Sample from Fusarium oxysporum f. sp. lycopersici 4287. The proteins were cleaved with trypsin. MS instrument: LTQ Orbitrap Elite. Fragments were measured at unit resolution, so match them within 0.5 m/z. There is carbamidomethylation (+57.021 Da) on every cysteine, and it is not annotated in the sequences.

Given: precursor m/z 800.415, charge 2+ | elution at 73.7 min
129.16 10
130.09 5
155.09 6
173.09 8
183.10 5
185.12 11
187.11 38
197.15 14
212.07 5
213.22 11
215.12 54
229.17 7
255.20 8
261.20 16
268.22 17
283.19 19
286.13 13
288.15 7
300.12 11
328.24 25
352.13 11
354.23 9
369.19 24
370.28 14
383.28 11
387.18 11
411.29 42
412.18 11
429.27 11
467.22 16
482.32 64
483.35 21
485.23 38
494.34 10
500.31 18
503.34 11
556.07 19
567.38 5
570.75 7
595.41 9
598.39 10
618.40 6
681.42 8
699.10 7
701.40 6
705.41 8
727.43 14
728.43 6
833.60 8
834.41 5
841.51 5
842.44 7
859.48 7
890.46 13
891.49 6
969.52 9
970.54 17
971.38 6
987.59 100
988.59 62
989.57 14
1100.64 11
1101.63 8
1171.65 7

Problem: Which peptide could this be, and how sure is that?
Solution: DVLTALPGGASDIENK [confident]

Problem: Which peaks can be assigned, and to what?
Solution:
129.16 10 y(1)-H2O
130.09 5 ?
155.09 6 ?
173.09 8 ?
183.10 5 ?
185.12 11 ?
187.11 38 a(2)
197.15 14 b(2)-H2O
212.07 5 ?
213.22 11 ?
215.12 54 b(2)
229.17 7 ?
255.20 8 ?
261.20 16 y(2)
268.22 17 ?
283.19 19 ?
286.13 13 ?
288.15 7 ?
300.12 11 a(3)
328.24 25 b(3)
352.13 11 ?
354.23 9 ?
369.19 24 ?
370.28 14 ?
383.28 11 ?
387.18 11 ?
411.29 42 b(4)-H2O
412.18 11 b(4)-H2O isotope
429.27 11 b(4)
467.22 16 ?
482.32 64 b(5)-H2O
483.35 21 b(5)-H2O isotope
485.23 38 y(10)-H2O++ or y(4)-H2O
494.34 10 y(10)++
500.31 18 b(5)
503.34 11 y(4)
556.07 19 ?
567.38 5 ?
570.75 7 ?
595.41 9 b(6)-H2O
598.39 10 ?
618.40 6 y(5)
681.42 8 ?
699.10 7 ?
701.40 6 ?
705.41 8 y(6)
727.43 14 ?
728.43 6 ?
833.60 8 ?
834.41 5 ?
841.51 5 ?
842.44 7 ?
859.48 7 ?
890.46 13 y(9)
891.49 6 y(9) isotope
969.52 9 y(10)-H2O
970.54 17 y(10)-NH3
971.38 6 y(10)-NH3 isotope
987.59 100 y(10)
988.59 62 y(10) isotope
989.57 14 ?
1100.64 11 y(11)
1101.63 8 y(11) isotope
1171.65 7 y(12)

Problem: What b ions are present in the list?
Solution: b2, b3, b4 and b5.

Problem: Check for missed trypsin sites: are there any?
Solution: No.

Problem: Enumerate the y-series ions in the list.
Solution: y2, y4, y5, y6, y9, y10, y11 and y12.

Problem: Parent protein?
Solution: Secreted protein (FOXG_12378, A0A0J9VPX1), residues 29 to 44.